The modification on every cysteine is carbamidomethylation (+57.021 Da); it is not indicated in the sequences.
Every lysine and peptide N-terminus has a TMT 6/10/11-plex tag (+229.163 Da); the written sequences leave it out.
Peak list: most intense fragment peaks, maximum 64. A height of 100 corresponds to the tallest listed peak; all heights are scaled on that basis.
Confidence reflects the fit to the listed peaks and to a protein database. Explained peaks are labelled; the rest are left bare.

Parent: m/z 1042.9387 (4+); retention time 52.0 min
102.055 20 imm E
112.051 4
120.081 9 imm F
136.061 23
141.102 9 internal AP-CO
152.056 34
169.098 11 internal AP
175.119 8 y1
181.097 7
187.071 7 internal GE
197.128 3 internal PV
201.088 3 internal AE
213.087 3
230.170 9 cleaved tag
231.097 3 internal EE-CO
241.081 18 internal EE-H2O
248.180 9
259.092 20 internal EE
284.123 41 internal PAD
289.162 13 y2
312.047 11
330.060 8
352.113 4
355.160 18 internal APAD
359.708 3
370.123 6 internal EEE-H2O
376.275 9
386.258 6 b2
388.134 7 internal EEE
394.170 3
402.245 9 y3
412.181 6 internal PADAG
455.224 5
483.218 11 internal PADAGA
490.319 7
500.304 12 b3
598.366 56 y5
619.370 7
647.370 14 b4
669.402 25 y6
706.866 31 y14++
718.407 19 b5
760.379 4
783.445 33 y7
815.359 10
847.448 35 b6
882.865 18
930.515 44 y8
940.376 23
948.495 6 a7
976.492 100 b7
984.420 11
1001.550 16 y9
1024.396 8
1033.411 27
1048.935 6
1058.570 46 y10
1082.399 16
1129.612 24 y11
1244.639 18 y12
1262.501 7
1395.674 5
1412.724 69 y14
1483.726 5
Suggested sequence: GVNFAEEPM[Oxidation]QS[Phospho]DS[Phospho]EDGEEEEAAPADAGAFNAPVINR
ID confidence: 99%
Modifications: oxidation on M9, phosphorylation on S11 and phosphorylation on S13 | Calculated mass: 4167.7133 Da | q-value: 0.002 | Protein match: cAMP-dependent protein kinase type II-beta regulatory subunit (PRKAR2B, P31323) | Protein's organism: Homo sapiens | Precursor neutral mass: 4167.726 Da | Order not fixed by the main ion series: G1-V2, P8-A22, P23-A24, P32-V33

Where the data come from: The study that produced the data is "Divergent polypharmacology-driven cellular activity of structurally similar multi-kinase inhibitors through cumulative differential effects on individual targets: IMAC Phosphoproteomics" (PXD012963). The sample originates from Homo sapiens. Experimental condition: strain: NCI-H1155; material: cells; health: lung cancer cell line; dose: 1 µM; time: 3 h; extract: IMAC phosphopeptide enrichment; tmt channels: DMSO vehicle, foretinib, cabozantinib (duplicates each). The digestion used trypsin. Data acquired on Q Exactive.